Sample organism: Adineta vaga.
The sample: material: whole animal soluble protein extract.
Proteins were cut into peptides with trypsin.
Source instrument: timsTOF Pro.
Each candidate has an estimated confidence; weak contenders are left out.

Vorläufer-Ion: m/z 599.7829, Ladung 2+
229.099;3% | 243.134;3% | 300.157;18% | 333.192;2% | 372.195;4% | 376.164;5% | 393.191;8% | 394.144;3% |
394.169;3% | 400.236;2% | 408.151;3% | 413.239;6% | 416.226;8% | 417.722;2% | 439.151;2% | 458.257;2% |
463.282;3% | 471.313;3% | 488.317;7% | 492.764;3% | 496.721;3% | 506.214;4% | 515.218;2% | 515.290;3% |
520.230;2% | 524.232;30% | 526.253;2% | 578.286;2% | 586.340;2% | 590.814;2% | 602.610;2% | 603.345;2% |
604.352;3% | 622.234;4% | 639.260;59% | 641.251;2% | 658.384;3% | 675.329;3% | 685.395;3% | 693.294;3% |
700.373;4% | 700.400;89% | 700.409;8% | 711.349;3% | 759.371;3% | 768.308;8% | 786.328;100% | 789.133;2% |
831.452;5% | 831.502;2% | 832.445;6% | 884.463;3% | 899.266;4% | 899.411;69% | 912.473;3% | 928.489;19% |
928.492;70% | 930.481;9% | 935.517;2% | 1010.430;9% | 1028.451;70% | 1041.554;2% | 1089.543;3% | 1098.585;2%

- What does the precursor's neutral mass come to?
  Evaluating 2 × (m/z − 1.00728) gives 1197.551 Da.

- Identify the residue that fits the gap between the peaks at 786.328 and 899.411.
  The separation is 113.083, consistent with leucine or isoleucine (L/I) at residue mass 113.084.

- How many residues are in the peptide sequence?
  A total of 10 residues.

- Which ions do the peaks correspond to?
  393.191 -> y(3) +MSR; 524.232 -> y(4) +M; 639.260 -> y(5) +D; 786.328 -> y(6) +F; 899.411 -> y(7) +L; 1028.451 -> y(8) +E; 300.157 -> b(3) +AVE; 413.239 -> b(4) +L; 675.329 -> b(6) +FD; 376.164 -> y(3)-NH3; 622.234 -> y(5)-NH3; 768.308 -> y(6)-H2O; 243.134 -> int EL; 394.144 -> int FDM

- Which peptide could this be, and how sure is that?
  AVELFDMMSR
ID confidence: very strong, 99%
Apparently also in the isolation window: VGLPMPDLTVR [z=2] - 488.317 -> y(4); 603.345 -> y(5); 700.400 -> y(6); 928.492 -> y(8)